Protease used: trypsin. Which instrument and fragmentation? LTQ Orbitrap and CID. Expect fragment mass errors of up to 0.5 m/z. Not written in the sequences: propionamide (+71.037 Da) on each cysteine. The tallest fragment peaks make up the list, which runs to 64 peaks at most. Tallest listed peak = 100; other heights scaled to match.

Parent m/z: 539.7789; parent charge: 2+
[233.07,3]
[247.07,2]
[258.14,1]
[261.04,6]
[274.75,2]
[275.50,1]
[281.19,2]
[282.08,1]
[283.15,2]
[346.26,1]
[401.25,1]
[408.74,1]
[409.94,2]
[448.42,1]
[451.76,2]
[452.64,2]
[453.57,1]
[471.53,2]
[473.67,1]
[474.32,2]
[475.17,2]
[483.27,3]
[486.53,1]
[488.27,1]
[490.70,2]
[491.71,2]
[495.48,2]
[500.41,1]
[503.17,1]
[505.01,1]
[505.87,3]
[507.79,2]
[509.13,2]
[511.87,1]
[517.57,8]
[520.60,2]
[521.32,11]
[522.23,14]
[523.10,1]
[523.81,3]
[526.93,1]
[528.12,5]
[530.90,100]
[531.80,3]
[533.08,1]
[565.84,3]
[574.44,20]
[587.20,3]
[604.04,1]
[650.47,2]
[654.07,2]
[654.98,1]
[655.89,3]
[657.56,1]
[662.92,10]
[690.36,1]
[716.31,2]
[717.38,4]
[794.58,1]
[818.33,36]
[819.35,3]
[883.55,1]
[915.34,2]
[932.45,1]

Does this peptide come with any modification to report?
No reportable modification.

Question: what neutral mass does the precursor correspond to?
From (m/z − 1.00728) × 2 we get 1077.543 Da.

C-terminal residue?
The residue is lysine (K).

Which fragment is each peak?
717.38 -> y6; 818.33 -> y7; 409.94 -> y7++; 483.27 -> y8++; 261.04 -> b2; 587.20 -> b5-NH3; 915.34 -> b8-NH3; 233.07 -> a2; 530.90 -> prec-H2O++; 819.35 -> y7 isotope

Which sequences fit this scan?
IFTNQEAQK (confident, 99%)

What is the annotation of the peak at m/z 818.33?
What appears at m/z 818.33 is y7, namely the last 7 residues (TNQEAQK), charge 1+.